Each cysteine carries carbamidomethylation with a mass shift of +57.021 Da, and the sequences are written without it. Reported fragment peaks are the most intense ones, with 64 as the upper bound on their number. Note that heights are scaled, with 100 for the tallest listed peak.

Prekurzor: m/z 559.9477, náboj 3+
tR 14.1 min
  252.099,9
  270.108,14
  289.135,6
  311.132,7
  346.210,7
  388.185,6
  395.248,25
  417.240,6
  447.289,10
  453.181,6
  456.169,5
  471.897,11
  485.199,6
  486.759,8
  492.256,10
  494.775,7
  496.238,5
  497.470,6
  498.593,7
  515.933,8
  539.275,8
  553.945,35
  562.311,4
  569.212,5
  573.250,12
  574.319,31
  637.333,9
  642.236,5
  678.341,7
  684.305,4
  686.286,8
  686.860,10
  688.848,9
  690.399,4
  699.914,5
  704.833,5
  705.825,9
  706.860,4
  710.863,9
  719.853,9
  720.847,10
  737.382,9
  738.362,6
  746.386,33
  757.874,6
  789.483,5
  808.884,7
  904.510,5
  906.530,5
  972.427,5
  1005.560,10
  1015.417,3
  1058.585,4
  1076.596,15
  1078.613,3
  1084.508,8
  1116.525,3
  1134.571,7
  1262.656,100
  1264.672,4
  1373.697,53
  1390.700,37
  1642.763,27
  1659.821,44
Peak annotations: 270.108 [b3-H2O+], 395.248 [y7++], 447.289 [y4+], 494.775 [y9-NH3++], 553.945 [precursor-H2O+++], 562.311 [y5+], 574.319 [y11++], 686.860 [y13-H2O++], 737.382 [y14-H2O++], 746.386 [y14++], 789.483 [y7+], 904.510 [y8+], 1005.560 [y9+], 1058.585 [y10-H2O+], 1076.596 [y10+], 1116.525 [b11+], 1262.656 [y12+], 1373.697 [y13-NH3+], 1390.700 [y13+]
Assignment: DATQN[Deamidated]AATDVKDATKK - 0.90; else DATQ[Deamidated]NAATDVKDATKK - 0.05
Same sequence; the site is what is uncertain.
PTMs: deamidation on N5 | Molecular formula: C68H116N20O29 | Precursor error: -0.3 ppm | Matched intensity: 53% | Backbone bonds with an ion: 10 of 15 | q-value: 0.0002 | Protein: Late embryogenesis abundant protein (SAMN05444388_101126, A0A1M6RQP1) | Taxon: Flavobacterium johnsoniae | Measured neutral mass: 1676.821 Da | Order not shown by the fragments: D1-A2, V10-K11, A13-K16

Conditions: The sample under study is from Flavobacterium johnsoniae. The sample: medium: CYE medium. The digesting enzyme was trypsin. MS instrument: timsTOF Pro.